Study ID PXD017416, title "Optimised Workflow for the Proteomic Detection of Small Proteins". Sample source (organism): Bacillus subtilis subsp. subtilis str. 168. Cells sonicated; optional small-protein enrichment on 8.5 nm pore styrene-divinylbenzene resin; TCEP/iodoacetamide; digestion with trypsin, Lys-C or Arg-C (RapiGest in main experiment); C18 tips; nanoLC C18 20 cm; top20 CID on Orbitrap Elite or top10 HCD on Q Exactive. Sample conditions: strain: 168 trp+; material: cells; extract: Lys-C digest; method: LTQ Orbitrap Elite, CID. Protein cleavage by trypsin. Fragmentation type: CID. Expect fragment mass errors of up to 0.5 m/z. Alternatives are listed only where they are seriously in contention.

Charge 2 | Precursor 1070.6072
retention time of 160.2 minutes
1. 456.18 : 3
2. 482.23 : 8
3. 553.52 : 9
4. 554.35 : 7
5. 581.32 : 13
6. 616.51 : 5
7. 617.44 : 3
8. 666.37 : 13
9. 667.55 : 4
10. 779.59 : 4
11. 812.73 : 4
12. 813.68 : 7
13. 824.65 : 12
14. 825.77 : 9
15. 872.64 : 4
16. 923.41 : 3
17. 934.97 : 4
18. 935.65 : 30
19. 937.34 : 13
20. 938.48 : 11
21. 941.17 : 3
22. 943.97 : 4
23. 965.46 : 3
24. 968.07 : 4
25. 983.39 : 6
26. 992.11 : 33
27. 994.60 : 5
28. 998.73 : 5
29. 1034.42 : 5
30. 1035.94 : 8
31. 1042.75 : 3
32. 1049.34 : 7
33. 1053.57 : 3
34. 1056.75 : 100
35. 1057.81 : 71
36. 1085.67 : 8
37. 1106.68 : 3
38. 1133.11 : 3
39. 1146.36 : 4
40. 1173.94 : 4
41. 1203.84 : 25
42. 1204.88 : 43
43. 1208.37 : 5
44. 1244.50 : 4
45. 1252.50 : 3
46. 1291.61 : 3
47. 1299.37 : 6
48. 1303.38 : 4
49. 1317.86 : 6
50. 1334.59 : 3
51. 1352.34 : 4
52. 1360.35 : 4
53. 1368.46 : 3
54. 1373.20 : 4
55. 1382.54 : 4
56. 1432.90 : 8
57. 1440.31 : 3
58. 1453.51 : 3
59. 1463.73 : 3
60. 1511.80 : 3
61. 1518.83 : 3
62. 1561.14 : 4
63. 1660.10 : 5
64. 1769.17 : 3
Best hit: [Carbamyl]-DLPIVQDLFPFPVTAAILK
Confidence in the match: 0.40
Competing matches: another sequence or form (prob. 0.60)
Neutral mass: 2139.200 Da
Peak assignments:
1. 456.18 : 3 unassigned
2. 482.23 : 8 b4
3. 553.52 : 9 a5
4. 554.35 : 7 unassigned
5. 581.32 : 13 b5
6. 616.51 : 5 y6
7. 617.44 : 3 unassigned
8. 666.37 : 13 unassigned
9. 667.55 : 4 unassigned
10. 779.59 : 4 unassigned
11. 812.73 : 4 y8
12. 813.68 : 7 unassigned
13. 824.65 : 12 b7
14. 825.77 : 9 unassigned
15. 872.64 : 4 unassigned
16. 923.41 : 3 unassigned
17. 934.97 : 4 unassigned
18. 935.65 : 30 unassigned
19. 937.34 : 13 b8
20. 938.48 : 11 unassigned
21. 941.17 : 3 unassigned
22. 943.97 : 4 unassigned
23. 965.46 : 3 unassigned
24. 968.07 : 4 unassigned
25. 983.39 : 6 unassigned
26. 992.11 : 33 unassigned
27. 994.60 : 5 unassigned
28. 998.73 : 5 unassigned
29. 1034.42 : 5 unassigned
30. 1035.94 : 8 unassigned
31. 1042.75 : 3 unassigned
32. 1049.34 : 7 unassigned
33. 1053.57 : 3 unassigned
34. 1056.75 : 100 y10
35. 1057.81 : 71 y10 iso1
36. 1085.67 : 8 unassigned
37. 1106.68 : 3 unassigned
38. 1133.11 : 3 unassigned
39. 1146.36 : 4 unassigned
40. 1173.94 : 4 unassigned
41. 1203.84 : 25 y11
42. 1204.88 : 43 unassigned
43. 1208.37 : 5 unassigned
44. 1244.50 : 4 unassigned
45. 1252.50 : 3 unassigned
46. 1291.61 : 3 unassigned
47. 1299.37 : 6 unassigned
48. 1303.38 : 4 unassigned
49. 1317.86 : 6 unassigned
50. 1334.59 : 3 unassigned
51. 1352.34 : 4 unassigned
52. 1360.35 : 4 unassigned
53. 1368.46 : 3 unassigned
54. 1373.20 : 4 unassigned
55. 1382.54 : 4 unassigned
56. 1432.90 : 8 unassigned
57. 1440.31 : 3 unassigned
58. 1453.51 : 3 unassigned
59. 1463.73 : 3 unassigned
60. 1511.80 : 3 unassigned
61. 1518.83 : 3 unassigned
62. 1561.14 : 4 unassigned
63. 1660.10 : 5 unassigned
64. 1769.17 : 3 unassigned